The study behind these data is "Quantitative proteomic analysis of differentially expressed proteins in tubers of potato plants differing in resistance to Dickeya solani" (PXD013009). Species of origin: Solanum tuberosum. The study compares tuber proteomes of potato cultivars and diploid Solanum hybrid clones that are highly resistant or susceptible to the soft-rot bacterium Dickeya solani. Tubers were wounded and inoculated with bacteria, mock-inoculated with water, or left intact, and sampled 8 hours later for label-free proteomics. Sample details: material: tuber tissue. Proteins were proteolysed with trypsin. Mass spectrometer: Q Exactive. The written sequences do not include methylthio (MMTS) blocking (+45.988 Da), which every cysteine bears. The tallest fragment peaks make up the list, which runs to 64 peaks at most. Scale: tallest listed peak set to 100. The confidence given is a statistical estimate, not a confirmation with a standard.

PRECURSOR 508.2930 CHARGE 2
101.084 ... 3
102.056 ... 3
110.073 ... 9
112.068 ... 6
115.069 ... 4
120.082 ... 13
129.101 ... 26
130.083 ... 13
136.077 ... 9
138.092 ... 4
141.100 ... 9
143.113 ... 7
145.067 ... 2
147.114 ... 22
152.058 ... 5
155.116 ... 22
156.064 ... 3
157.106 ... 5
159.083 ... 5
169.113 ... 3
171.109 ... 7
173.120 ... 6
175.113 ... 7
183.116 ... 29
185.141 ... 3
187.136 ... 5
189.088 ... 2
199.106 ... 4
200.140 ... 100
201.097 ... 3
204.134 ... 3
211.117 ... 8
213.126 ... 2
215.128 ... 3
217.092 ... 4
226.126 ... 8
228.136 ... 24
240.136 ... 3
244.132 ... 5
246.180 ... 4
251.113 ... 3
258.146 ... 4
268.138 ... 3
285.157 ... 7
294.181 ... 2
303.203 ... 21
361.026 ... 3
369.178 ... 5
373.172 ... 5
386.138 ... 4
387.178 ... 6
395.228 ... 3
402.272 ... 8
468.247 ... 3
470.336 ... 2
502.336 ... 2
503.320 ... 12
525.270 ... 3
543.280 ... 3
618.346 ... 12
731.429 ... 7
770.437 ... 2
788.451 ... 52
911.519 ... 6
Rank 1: NLGLDTVGVK
Reliability: 99%
Elemental formula: C44H78N12O15 | Calculated mass: 1014.5710 Da | Precursor mass error: +0.5 ppm | Intensity explained: 53% | From protein: Glutathione reductase (LOC102581092, M1AC63) | Position in protein: 354-363 | Protein's organism: Solanum tuberosum | Precursor neutral mass: 1014.571 Da
Ions assigned:
101.084 ... 3 (?)
102.056 ... 3 (?)
110.073 ... 9 (?)
112.068 ... 6 (?)
115.069 ... 4 (?)
120.082 ... 13 (?)
129.101 ... 26 (y1-H2O+)
130.083 ... 13 (?)
136.077 ... 9 (?)
138.092 ... 4 (?)
141.100 ... 9 (?)
143.113 ... 7 (?)
145.067 ... 2 (?)
147.114 ... 22 (y1+)
152.058 ... 5 (?)
155.116 ... 22 (?)
156.064 ... 3 (?)
157.106 ... 5 (?)
159.083 ... 5 (?)
169.113 ... 3 (?)
171.109 ... 7 (?)
173.120 ... 6 (?)
175.113 ... 7 (?)
183.116 ... 29 (?)
185.141 ... 3 (?)
187.136 ... 5 (?)
189.088 ... 2 (?)
199.106 ... 4 (?)
200.140 ... 100 (a2+)
201.097 ... 3 (?)
204.134 ... 3 (?)
211.117 ... 8 (?)
213.126 ... 2 (?)
215.128 ... 3 (?)
217.092 ... 4 (?)
226.126 ... 8 (?)
228.136 ... 24 (b2+)
240.136 ... 3 (internal TVG-H2O)
244.132 ... 5 (?)
246.180 ... 4 (y2+)
251.113 ... 3 (?)
258.146 ... 4 (internal TVG)
268.138 ... 3 (?)
285.157 ... 7 (b3+)
294.181 ... 2 (?)
303.203 ... 21 (y3+)
361.026 ... 3 (?)
369.178 ... 5 (?)
373.172 ... 5 (internal DTVG)
386.138 ... 4 (?)
387.178 ... 6 (?)
395.228 ... 3 (?)
402.272 ... 8 (y4+)
468.247 ... 3 (?)
470.336 ... 2 (?)
502.336 ... 2 (?)
503.320 ... 12 (y5+)
525.270 ... 3 (?)
543.280 ... 3 (?)
618.346 ... 12 (y6+)
731.429 ... 7 (y7+)
770.437 ... 2 (y8-H2O+)
788.451 ... 52 (y8+)
911.519 ... 6 (?)